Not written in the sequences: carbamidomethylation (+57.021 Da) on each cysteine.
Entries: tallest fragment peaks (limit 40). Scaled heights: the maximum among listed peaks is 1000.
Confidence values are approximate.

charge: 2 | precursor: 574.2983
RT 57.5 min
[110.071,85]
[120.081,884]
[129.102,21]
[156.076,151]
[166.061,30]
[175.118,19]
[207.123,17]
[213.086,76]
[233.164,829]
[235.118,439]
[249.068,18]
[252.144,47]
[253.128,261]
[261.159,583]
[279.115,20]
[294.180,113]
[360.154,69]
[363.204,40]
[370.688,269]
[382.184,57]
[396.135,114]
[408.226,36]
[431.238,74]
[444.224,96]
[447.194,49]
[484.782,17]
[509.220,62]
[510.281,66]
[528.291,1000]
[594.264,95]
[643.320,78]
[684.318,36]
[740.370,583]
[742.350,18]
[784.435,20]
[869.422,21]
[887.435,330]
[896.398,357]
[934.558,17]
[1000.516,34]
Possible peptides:
1) FLFPDPHFK - 99%
Calculated mass: 1146.5862 Da; Precursor error: -3.6 ppm; Stretches of unproven order: F8-K9
Peak identities: 110.071 [imm(H)] | 120.081 [imm(F)] | 129.102 [y1-H2O+] | 207.123 [int(PH-CO)] | 213.086 [int(PD)] | 233.164 [a2+] | 235.118 [int(PH)] | 261.159 [b2+] | 294.180 [y2+] | 360.154 [int(FPD)] | 370.688 [y6++] | 382.184 [int(PHF)] | 408.226 [b3+] | 431.238 [y3+] | 444.224 [y7++] | 447.194 [int(PDPH)] | 510.281 [y4-H2O+] | 528.291 [y4+] | 594.264 [int(PDPHF)] | 643.320 [y5+] | 740.370 [y6+] | 869.422 [y7-H2O+] | 887.435 [y7+] | 1000.516 [y8+]

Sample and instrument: The biological material was derived from Homo sapiens. Precursor fragmentation: HCD.